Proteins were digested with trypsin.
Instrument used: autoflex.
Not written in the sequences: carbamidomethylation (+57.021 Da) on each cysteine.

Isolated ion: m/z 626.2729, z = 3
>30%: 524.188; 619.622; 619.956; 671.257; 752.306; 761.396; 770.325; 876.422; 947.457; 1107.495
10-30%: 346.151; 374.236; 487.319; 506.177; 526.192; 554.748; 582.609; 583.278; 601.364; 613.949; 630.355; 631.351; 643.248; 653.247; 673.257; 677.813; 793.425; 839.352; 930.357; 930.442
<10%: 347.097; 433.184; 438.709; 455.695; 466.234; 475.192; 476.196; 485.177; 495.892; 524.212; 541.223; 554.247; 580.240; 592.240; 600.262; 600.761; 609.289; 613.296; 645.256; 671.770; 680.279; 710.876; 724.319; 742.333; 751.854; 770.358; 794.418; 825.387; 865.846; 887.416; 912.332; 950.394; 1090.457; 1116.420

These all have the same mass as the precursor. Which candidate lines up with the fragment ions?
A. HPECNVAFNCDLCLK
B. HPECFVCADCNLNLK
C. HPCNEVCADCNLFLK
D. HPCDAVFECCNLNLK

B, namely HPECFVCADCNLNLK.

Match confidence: 99%
Assignments:
* 346.15 = b3-H2O
* 374.24 = y3
* 438.71 = y7 2+
* 487.32 = y4
* 506.18 = b4-H2O
* 524.19 = b4
* 554.25 = y9 2+
* 601.36 = y5
* 653.25 = b5-H2O
* 671.26 = b5
* 742.33 = a6
* 761.40 = y6
* 770.33 = b6
* 865.85 = b14 2+
* 876.42 = y7
* 912.33 = b7-H2O
* 930.36 = b7
* 930.44 = y8-NH3
* 947.46 = y8
* 1090.46 = y9-NH3
* 1107.50 = y9
* 1116.42 = b9